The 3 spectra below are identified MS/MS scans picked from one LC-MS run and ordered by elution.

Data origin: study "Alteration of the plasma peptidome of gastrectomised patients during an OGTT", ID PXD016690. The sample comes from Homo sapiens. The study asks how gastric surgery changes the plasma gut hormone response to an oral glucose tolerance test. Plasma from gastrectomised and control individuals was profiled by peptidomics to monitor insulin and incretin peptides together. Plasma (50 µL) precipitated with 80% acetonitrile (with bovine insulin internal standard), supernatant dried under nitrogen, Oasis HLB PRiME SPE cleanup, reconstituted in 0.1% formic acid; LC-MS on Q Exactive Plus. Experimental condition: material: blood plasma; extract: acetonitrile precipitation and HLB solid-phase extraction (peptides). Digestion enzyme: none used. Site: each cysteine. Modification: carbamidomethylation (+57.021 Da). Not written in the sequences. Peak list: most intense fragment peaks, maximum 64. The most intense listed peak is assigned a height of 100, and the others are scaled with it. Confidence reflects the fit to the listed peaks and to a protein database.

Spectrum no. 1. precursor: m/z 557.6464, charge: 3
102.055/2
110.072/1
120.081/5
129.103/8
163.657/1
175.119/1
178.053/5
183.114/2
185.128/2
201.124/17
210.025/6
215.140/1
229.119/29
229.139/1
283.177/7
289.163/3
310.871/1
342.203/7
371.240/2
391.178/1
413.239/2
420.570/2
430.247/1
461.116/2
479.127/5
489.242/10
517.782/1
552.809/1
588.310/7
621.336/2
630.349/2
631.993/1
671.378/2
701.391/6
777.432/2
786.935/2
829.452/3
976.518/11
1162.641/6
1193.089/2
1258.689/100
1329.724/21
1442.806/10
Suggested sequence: VELAPGKFQLVAENR
Posterior probability: 99%
Marked peaks: 102.06 -> imm. E; 120.08 -> imm. F; 175.12 -> y1; 185.13 -> internal LA; 201.12 -> a2; 229.12 -> b2; 283.18 -> internal PGK; 289.16 -> y2; 342.20 -> b3; 413.24 -> b4; 430.25 -> internal PGKF; 489.24 -> y4; 552.81 -> y9++; 588.31 -> y5; 621.34 -> y11-NH3++; 701.39 -> y6; 777.43 -> y14-H2O++; 829.45 -> y7; 976.52 -> y8; 1258.69 -> y11; 1329.72 -> y12; 1442.81 -> y13

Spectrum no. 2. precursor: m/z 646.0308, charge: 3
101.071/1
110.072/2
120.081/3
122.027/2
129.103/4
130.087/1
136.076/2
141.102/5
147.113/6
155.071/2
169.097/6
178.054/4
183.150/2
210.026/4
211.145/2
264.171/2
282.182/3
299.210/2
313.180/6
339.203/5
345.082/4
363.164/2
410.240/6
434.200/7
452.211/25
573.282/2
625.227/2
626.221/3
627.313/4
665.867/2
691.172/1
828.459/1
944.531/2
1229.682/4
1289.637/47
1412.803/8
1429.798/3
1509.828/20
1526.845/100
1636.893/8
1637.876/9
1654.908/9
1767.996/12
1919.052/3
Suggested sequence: APLQPVTPLQLFEGRRN
Posterior probability: 90%
Marked peaks: 101.07 -> imm. Q; 120.08 -> imm. F; 141.10 -> a2; 169.10 -> b2; 183.15 -> internal PL-CO; 211.15 -> internal PL; 264.17 -> b3-H2O; 282.18 -> b3; 339.20 -> internal PLQ; 410.24 -> b4; 665.87 -> y11++; 1229.68 -> y10; 1429.80 -> y12; 1509.83 -> y13-NH3; 1526.85 -> y13; 1636.89 -> y14-H2O; 1637.88 -> y14-NH3; 1654.91 -> y14; 1768.00 -> y15

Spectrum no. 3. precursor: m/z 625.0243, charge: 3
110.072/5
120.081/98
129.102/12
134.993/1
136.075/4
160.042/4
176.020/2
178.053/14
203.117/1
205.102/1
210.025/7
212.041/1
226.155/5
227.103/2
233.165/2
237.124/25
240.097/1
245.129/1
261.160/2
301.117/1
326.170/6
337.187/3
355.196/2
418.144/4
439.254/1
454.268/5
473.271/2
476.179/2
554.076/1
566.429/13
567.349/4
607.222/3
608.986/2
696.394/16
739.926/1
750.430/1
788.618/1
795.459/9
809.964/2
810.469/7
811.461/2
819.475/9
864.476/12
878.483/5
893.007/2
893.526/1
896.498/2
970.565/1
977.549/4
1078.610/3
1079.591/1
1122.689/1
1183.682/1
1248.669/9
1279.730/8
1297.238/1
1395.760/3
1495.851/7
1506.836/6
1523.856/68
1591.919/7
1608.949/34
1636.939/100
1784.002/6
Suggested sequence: KPEVLEVTLNRPFLFA
Posterior probability: 99%
Marked peaks: 120.08 -> imm. F; 226.16 -> b2; 227.10 -> internal PE; 233.17 -> internal FL-CO; 237.12 -> y2; 245.13 -> internal PF; 261.16 -> internal FL; 326.17 -> internal PEV; 337.19 -> b3-H2O; 355.20 -> b3; 439.25 -> internal PEVL; 454.27 -> b4; 567.35 -> b5; 696.39 -> b6; 750.43 -> y6; 795.46 -> b7; 809.96 -> b14-H2O++; 810.47 -> b14-NH3++; 864.48 -> y7; 878.48 -> b8-H2O; 896.50 -> b8; 977.55 -> y8; 1078.61 -> y9; 1279.73 -> b11; 1506.84 -> b13-NH3; 1523.86 -> b13; 1608.95 -> a14; 1636.94 -> b14; 1784.00 -> b15